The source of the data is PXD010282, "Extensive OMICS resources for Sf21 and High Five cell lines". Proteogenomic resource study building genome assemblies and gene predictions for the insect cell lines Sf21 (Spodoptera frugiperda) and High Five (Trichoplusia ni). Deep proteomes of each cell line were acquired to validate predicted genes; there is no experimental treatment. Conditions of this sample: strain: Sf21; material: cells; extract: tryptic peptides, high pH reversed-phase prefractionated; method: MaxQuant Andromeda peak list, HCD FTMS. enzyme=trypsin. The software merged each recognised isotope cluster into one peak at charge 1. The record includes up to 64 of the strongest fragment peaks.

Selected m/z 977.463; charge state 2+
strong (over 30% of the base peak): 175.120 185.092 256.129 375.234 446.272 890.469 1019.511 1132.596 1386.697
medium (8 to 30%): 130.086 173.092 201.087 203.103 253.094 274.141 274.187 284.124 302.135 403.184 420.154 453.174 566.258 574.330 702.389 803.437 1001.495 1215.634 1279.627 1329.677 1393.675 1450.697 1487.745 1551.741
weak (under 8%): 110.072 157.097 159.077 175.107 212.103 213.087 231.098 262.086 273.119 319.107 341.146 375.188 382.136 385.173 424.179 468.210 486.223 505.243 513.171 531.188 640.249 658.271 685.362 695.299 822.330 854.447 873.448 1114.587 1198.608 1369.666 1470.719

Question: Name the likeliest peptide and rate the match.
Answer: TTAETGNM[+15.9949]LESTQQATVR 99%

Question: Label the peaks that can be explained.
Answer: [(159.077, "internal TG"), (173.092, "internal TA"), (175.107, "a2"), (175.120, "y1"), (185.092, "b2-H2O"), (201.087, "internal AE"), (203.103, "b2"), (213.087, "internal ET-H2O"), (231.098, "internal ET"), (256.129, "b3-H2O"), (262.086, "internal NM[+15.9949]"), (273.119, "internal TGN"), (274.141, "b3"), (274.187, "y2"), (284.124, "internal TAE-H2O"), (302.135, "internal TAE"), (319.107, "internal GNM[+15.9949]"), (375.188, "a4"), (375.234, "y3"), (385.173, "b4-H2O"), (403.184, "b4"), (420.154, "internal TGNM[+15.9949]"), (446.272, "y4"), (486.223, "b5-H2O"), (574.330, "y5"), (658.271, "b7-NH3"), (685.362, "y6-NH3"), (702.389, "y6"), (803.437, "y7"), (822.330, "b8"), (873.448, "y8-NH3"), (890.469, "y8"), (1001.495, "y9-H2O"), (1019.511, "y9"), (1114.587, "y10-H2O"), (1132.596, "y10"), (1215.634, "y11-CH4SO"), (1279.627, "y11"), (1329.677, "y12-CH4SO"), (1386.697, "y13-CH4SO"), (1393.675, "y12"), (1450.697, "y13"), (1487.745, "y14-CH4SO"), (1551.741, "y14")]

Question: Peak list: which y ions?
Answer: y1, y2, y3, y4, y5, y6, y7, y8, y9, y10, y11, y12, y13 and y14.

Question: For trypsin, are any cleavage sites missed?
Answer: It has none.

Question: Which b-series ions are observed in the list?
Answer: b2, b3, b4 and b8.